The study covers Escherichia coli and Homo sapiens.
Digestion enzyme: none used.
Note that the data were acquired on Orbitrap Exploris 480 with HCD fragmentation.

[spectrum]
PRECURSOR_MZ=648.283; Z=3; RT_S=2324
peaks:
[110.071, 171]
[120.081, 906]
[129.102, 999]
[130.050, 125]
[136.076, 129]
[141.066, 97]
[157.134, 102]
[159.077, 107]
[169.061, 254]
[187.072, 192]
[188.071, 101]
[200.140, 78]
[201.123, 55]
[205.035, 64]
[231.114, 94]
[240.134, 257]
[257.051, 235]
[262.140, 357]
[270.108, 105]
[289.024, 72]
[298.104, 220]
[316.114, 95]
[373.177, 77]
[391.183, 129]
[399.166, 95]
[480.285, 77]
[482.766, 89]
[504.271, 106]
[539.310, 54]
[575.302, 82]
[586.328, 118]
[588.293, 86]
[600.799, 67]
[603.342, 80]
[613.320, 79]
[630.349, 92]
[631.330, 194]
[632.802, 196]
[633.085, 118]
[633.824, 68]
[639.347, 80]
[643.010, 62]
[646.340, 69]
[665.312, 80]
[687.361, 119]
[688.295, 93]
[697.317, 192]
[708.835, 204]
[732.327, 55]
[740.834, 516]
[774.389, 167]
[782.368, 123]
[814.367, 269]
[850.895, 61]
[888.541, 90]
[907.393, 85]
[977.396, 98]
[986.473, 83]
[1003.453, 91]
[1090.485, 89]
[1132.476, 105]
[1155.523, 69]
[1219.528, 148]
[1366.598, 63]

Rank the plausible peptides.
EGEFSEAREDM[Oxidation]AALEKD (confidence 99%)

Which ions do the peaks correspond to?
120.081 is imm(F); 740.834 is y13++; 262.140 is y2; 814.367 is y14++; 169.061 is b2-H2O; 298.104 is b3-H2O; 708.835 is y13-CH4SO++; 632.802 is y11++; 697.317 is y12++; 187.072 is b2; 391.183 is y3; 782.368 is y14-CH4SO++; 159.077 is a2; 504.271 is y4; 316.114 is b3; 907.393 is y16++; 575.302 is y5; 646.340 is y6; 600.799 is y11-CH4SO++; 732.327 is y13-NH3++